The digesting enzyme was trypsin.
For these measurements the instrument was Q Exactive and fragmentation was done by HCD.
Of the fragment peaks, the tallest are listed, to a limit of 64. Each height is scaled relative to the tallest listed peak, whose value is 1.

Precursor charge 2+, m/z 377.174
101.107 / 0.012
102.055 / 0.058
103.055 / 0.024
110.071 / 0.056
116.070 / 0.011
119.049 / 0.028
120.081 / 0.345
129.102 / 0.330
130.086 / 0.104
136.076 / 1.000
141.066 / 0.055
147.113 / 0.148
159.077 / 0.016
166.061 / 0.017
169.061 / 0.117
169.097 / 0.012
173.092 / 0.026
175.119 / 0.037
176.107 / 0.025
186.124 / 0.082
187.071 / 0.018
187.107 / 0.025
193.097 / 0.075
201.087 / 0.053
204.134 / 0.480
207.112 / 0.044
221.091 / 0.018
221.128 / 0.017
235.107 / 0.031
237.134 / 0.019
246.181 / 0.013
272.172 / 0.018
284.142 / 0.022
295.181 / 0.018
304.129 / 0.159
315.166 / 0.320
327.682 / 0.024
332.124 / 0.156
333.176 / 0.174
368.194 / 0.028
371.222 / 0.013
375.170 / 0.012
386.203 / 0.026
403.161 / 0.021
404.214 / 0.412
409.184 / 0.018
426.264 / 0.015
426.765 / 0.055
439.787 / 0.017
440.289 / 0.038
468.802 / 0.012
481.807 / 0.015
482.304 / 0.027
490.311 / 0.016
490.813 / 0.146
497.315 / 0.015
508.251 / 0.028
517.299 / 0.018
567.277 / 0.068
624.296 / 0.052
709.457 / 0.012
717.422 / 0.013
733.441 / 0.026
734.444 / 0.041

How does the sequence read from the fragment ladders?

The 2+ precursor ion, m/z 377.174, has neutral mass 752.333 Da.

Series: y; read from: C-terminus; start: water plus a proton (19.018):
y1 147.113: +128.095 = K
y2 204.134: +57.021 = G
y3 333.176: +129.042 = E
y4 404.214: +71.038 = A
y5 567.277: +163.063 = Y
y6 624.296: +57.019 = G
Intact peptide (MH+) less the final y ion: 129.04 = E

The peptide comes out as EGYAEGK, calculated mass 752.334 Da.

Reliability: near certain
Peaks accounted for:
101.107: imm(K)
102.055: a1
129.102: y1-H2O
130.086: y1-NH3
136.076: imm(Y)
147.113: y1
159.077: a2
169.061: b2-H2O
173.092: internal AE-CO
186.124: y2-H2O
187.071: b2
187.107: y2-NH3
193.097: internal GY-CO
201.087: internal AE
204.134: y2
207.112: internal YA-CO
221.091: internal GY
235.107: internal YA
284.142: y5++
315.166: y3-H2O
332.124: b3-H2O
333.176: y3
386.203: y4-H2O
403.161: b4-H2O
404.214: y4
567.277: y5
624.296: y6